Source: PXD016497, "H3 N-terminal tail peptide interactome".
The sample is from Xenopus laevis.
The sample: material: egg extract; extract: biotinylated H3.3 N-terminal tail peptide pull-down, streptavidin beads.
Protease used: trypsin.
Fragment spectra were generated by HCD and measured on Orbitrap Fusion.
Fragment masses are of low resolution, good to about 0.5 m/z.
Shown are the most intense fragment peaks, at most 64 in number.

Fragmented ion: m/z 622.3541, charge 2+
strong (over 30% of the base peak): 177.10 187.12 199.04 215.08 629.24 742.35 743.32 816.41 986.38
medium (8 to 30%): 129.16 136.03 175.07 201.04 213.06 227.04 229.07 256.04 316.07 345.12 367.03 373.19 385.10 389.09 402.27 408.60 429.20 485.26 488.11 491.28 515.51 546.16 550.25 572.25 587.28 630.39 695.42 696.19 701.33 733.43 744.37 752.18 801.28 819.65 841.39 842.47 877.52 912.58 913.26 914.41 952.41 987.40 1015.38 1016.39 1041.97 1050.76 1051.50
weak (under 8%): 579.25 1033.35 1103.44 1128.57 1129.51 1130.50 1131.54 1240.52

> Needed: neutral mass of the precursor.
1242.694 Da; that is (m/z − 1.00728) times 2.

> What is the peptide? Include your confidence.
LDSSVIGQVIGR
Confidence in the match: very high, 99%

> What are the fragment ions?
629.24 [y6] | 742.35 [y7] | 215.08 [y2-NH3] | 175.07 [y1] | 630.39 [y6 isotope] | 1051.50 [b11-H2O] | 229.07 [b2] | 316.07 [b3] | 1015.38 [y10] | 201.04 [a2] | 587.28 [a6] | 841.39 [y8] | 345.12 [y3] | 385.10 [b4-H2O] | 842.47 [y8 isotope] | 1016.39 [y10 isotope] | 572.25 [y5] | 1130.50 [y11]

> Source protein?
RNA helicase (ddx43.L, A0A8J1KNZ3), residues 98 to 109.